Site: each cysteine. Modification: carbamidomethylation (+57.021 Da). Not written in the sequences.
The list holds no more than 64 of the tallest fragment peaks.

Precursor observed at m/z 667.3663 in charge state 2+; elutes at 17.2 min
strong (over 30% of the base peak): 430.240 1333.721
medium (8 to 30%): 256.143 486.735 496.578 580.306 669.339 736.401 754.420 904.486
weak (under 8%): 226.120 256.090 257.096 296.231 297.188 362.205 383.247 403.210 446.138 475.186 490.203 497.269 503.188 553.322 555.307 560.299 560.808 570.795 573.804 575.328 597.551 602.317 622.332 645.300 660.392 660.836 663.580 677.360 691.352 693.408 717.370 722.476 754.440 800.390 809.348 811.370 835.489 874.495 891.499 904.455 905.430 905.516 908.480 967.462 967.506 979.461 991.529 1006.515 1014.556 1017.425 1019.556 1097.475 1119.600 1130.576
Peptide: TILDHPNIPWK
Match confidence: almost certain
PTMs: none; Calculated monoisotopic mass: 1332.7190 Da; Explained intensity: 40%; Cleavages seen: 6 of 10; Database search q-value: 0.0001; Protein match: CAAX prenyl protease 1 (STE24, P47154); Position in protein: 6-16; Protein's organism: Saccharomyces cerevisiae; Measured neutral mass: 1332.718 Da; Order taken from the database: T1-I2, N7-I8, P9-K11
What each peak is: 430.240 y3, 560.299 y9++, 580.306 b5, 677.360 b6, 754.420 y6, 891.499 y7, 904.486 b8, 1006.515 y8, 1119.600 y9, 1333.721 prec

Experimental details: Biological source: Saccharomyces cerevisiae. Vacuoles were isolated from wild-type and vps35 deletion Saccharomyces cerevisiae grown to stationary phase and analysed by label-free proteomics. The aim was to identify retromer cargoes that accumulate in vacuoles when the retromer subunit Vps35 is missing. The sample: strain: BY4741; material: isolated vacuoles; genotype: vps35 deletion; time: stationary phase. Digestion enzyme: trypsin. Data acquired on timsTOF Pro.